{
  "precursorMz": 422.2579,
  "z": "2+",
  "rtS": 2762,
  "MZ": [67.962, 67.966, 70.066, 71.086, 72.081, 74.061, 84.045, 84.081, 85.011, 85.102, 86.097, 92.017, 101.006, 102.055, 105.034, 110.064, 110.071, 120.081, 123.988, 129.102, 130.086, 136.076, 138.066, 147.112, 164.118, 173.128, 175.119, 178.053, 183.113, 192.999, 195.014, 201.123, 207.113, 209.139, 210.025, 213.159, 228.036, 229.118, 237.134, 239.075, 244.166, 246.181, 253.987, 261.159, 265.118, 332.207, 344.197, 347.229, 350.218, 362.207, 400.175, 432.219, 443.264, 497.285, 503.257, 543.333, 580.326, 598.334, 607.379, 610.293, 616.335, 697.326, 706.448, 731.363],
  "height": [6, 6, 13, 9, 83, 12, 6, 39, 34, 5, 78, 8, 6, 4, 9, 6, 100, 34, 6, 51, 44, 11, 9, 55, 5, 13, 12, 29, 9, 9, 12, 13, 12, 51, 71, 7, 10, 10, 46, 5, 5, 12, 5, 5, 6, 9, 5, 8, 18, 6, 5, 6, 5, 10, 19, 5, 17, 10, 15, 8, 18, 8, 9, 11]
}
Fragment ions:
- 110.071: immonium H
- 72.081: immonium V
- 86.097: immonium L/I
- 147.112: y1
- 209.139: a2
- 129.102: y1-H2O
- 237.134: b2
- 130.086: y1-NH3
- 84.081: immonium K-NH3
- 120.081: immonium F
- 350.218: b3
- 580.326: b5-H2O
- 607.379: y5
- 201.123: internal TV
- 173.128: internal TV-CO
- 74.061: immonium T
- 246.181: y2
- 598.334: b5
- 497.285: b4
- 706.448: y6
- 332.207: b3-H2O
- 183.113: internal TV-H2O
- 347.229: y3
- 213.159: internal VI
- 362.207: internal IFT
- 261.159: internal IF
- 344.197: internal IFT-H2O
ID: HVIFTVK (high, 99%)
Precursor mass error: -0.2 ppm
Bond coverage: 6 of 6
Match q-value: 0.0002
Precursor neutral mass: 842.501 Da
Order not fixed by the main ion series: none

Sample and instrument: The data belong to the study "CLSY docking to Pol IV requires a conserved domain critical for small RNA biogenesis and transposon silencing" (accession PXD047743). In terms of species, the sample is from Arabidopsis thaliana. Proteolysis was carried out with trypsin. Instrument used: Q Exactive.